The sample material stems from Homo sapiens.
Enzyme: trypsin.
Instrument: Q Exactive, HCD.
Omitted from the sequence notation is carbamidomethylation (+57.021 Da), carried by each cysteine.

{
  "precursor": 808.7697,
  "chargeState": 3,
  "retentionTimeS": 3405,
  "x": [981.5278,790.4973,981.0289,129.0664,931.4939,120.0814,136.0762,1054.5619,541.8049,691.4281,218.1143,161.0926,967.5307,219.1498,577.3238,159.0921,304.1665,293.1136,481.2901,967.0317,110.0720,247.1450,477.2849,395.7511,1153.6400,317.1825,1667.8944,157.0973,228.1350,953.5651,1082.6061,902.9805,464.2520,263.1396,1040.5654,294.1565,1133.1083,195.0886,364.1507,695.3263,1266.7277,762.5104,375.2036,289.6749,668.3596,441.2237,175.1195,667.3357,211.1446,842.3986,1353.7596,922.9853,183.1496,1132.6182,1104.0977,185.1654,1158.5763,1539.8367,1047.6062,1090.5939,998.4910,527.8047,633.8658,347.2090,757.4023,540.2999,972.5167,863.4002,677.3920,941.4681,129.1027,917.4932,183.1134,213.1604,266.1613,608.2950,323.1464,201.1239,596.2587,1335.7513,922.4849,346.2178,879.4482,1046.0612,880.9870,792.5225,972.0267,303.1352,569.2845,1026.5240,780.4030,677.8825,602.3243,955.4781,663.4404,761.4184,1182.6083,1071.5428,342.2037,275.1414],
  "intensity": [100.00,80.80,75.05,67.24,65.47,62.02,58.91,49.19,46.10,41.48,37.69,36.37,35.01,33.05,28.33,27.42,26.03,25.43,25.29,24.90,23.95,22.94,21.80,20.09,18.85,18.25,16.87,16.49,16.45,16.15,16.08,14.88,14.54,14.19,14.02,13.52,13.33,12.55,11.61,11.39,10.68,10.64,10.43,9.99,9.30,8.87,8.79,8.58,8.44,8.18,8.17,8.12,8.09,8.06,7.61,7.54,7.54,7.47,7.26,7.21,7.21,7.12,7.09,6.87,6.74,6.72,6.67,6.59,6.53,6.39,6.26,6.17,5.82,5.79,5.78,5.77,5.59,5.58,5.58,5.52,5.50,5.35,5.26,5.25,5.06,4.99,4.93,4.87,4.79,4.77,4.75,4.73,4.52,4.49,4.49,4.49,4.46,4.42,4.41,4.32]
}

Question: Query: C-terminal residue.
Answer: It is alanine (A).

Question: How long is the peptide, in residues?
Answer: Number of residues: 23.

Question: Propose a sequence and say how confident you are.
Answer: RPAGVPLVYEALSWQHGVFVGAA
Probability correct: 0.99

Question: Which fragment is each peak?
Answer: 110.0720 -> imm. H, 120.0814 -> imm. F, 129.0664 -> int. AG, 129.1027 -> int. GV-CO, 136.0762 -> imm. Y, 157.0973 -> int. GV, 159.0921 -> imm. W, 161.0926 -> y(2), 183.1134 -> int. LS-H2O, 183.1496 -> int. PL-CO, 185.1654 -> int. LV-CO, 195.0886 -> int. HG, 201.1239 -> int. LS, 211.1446 -> int. PL, 213.1604 -> int. LV, 218.1143 -> y(3), 219.1498 -> int. VF-CO, 228.1350 -> int. AGV, 247.1450 -> int. VF, 263.1396 -> int. VY, 289.6749 -> b(6)²⁺, 293.1136 -> int. YE, 294.1565 -> int. HGV, 304.1665 -> int. GVF, 317.1825 -> y(4), 323.1464 -> int. QHG, 346.2178 -> b(7)²⁺, 364.1507 -> int. YEA, 375.2036 -> int. FVGA, 395.7511 -> b(8)²⁺, 441.2237 -> int. HGVF, 464.2520 -> y(5), 477.2849 -> b(9)²⁺, 481.2901 -> b(5), 541.8049 -> b(10)²⁺, 577.3238 -> b(11)²⁺, 602.3243 -> int. PLVYE, 633.8658 -> b(12)²⁺, 691.4281 -> b(7), 757.4023 -> y(8), 761.4184 -> b(14)-H2O²⁺, 790.4973 -> b(8), 902.9805 -> b(16)²⁺, 922.4849 -> b(17)-H2O²⁺, 922.9853 -> b(17)-NH3²⁺, 931.4939 -> b(17)²⁺, 953.5651 -> b(9), 972.0267 -> b(18)-H2O²⁺, 972.5167 -> y(18)²⁺, 981.0289 -> b(18)²⁺, 981.5278 -> b(18)²⁺ isotope, 1054.5619 -> b(19)²⁺, 1071.5428 -> y(10), 1082.6061 -> b(10), 1104.0977 -> b(20)²⁺, 1153.6400 -> b(11), 1158.5763 -> y(11), 1266.7277 -> b(12), 1335.7513 -> b(13)-H2O, 1353.7596 -> b(13), 1539.8367 -> b(14), 1667.8944 -> b(15)

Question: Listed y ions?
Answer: y2, y3, y4, y5, y8, y10, y11 and y18.

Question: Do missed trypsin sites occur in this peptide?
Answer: No.

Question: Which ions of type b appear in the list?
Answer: b5, b6, b7, b8, b9, b10, b11, b12, b13, b14, b15, b16, b17, b18, b19 and b20.

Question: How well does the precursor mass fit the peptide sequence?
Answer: +5.1 ppm, based on a calculated m/z of 808.7656.